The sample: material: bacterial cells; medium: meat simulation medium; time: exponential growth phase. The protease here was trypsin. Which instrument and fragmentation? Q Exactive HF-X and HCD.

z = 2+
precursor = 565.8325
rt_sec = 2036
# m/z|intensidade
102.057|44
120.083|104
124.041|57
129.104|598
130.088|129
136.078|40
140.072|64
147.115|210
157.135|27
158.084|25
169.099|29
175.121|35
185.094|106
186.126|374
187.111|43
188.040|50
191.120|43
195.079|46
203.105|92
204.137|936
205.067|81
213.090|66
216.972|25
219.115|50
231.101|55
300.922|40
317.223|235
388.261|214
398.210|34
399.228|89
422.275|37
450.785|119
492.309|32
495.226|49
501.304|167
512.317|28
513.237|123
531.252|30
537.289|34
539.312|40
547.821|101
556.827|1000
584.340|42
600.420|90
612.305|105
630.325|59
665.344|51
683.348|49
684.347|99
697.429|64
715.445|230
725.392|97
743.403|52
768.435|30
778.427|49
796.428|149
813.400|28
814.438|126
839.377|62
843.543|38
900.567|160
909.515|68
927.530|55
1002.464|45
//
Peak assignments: 147.115 -> y1, 204.137 -> y2, 317.223 -> y3, 388.261 -> y4, 600.420 -> y6, 715.445 -> y7, 843.543 -> y8, 422.275 -> y8^2, 900.567 -> y9, 450.785 -> y9^2, 231.101 -> b2, 531.252 -> b5, 630.325 -> b6, 743.403 -> b7, 814.438 -> b8, 927.530 -> b9, 129.104 -> y1-18, 130.088 -> y1-17, 186.126 -> y2-18, 187.111 -> y2-17, 697.429 -> y7-18, 492.309 -> y10-18^2, 213.090 -> b2-18, 398.210 -> b4-18, 513.237 -> b5-18, 612.305 -> b6-18, 725.392 -> b7-18, 796.428 -> b8-18, 909.515 -> b9-18, 102.057 -> a1, 203.105 -> a2, 556.827 -> prec-18^2, 399.228 -> int(DVIA)
Suggested sequence: ETGKDVIAIGK
Confidence: near certain
Not ruled out: none
Mods: none
Theoretical neutral mass: 1129.6343 Da
Bond coverage: 9 of 10
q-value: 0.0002
Source protein: Phosphopentomutase (deoB, A0A4R9CID2)
Protein's organism: Carnobacterium divergens